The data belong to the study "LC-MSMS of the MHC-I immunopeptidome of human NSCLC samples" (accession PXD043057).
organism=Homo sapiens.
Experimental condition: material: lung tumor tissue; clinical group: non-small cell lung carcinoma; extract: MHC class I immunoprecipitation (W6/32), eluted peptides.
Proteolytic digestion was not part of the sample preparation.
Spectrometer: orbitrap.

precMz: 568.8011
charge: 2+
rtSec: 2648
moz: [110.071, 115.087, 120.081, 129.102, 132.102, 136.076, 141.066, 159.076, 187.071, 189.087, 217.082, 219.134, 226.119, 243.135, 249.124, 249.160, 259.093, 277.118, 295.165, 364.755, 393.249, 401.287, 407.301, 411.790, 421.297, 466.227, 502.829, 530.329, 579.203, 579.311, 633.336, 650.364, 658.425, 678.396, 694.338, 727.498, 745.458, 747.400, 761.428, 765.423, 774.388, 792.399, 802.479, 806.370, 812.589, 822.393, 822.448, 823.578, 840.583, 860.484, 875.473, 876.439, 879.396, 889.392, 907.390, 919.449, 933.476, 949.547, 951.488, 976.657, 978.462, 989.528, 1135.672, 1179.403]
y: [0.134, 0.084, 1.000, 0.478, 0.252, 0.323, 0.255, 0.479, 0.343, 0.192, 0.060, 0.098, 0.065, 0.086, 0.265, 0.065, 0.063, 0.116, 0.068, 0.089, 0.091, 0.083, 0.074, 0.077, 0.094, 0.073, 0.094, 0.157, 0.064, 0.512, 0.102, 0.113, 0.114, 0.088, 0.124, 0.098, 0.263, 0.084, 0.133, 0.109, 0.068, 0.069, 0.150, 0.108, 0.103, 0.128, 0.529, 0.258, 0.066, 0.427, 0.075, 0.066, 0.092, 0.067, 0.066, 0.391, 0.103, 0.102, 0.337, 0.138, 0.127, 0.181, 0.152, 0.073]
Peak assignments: 132.102: y1 | 401.287: y3 | 530.329: y4 | 658.425: y5 | 745.458: y6 | 860.484: y7 | 989.528: y8 | 277.118: b2 | 249.124: a2 | 120.081: imm F
Putative peptide: FEDSKELRL (99%)
Modified residues: none
Formula: C50H81N13O17
Precursor error: +0.3 ppm
Backbone bonds with an ion: 7 of 8
Protein: Mitogen-activated protein kinase kinase kinase 6 (MAP3K6, O95382)
Protein positions: 409-417
Species: Homo sapiens
Residues the ladder does not order: L7-R8